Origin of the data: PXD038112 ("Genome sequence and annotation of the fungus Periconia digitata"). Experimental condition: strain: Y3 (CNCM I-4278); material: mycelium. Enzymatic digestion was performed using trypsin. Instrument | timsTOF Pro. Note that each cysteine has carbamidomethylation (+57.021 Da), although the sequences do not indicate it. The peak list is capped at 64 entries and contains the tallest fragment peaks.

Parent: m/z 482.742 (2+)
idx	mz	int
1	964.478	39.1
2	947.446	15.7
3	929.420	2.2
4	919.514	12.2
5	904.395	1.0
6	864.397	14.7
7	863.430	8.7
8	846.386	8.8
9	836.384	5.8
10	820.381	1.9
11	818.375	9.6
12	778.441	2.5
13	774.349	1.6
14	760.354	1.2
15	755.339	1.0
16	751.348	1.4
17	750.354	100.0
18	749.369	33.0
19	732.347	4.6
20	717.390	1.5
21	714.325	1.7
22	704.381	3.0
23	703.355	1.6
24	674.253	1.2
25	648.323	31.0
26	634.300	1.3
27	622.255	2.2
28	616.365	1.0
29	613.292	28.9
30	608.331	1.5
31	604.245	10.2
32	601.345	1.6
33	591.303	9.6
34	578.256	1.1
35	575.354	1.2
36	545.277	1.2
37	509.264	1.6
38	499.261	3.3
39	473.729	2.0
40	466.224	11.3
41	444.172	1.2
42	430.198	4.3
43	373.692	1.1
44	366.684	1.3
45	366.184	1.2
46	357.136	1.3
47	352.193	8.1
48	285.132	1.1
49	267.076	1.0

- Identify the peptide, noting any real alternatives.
  #1 TIHFFGDK | 0.99

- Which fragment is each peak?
  750.354 is y6; 964.478 is precursor; 613.292 is y5; 466.224 is y4; 818.375 is b7; 863.430 is y7; 352.193 is b3; 732.347 is y6-H2O; 499.261 is b4; 703.355 is b6; 285.132 is int(HF)

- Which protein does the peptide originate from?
  Phosphomannomutase (PDIGIT_LOCUS14686, A0A9W4UU44), residues 224 to 231.

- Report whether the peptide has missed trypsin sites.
  Zero missed sites.

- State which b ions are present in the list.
  b3, b4, b6 and b7.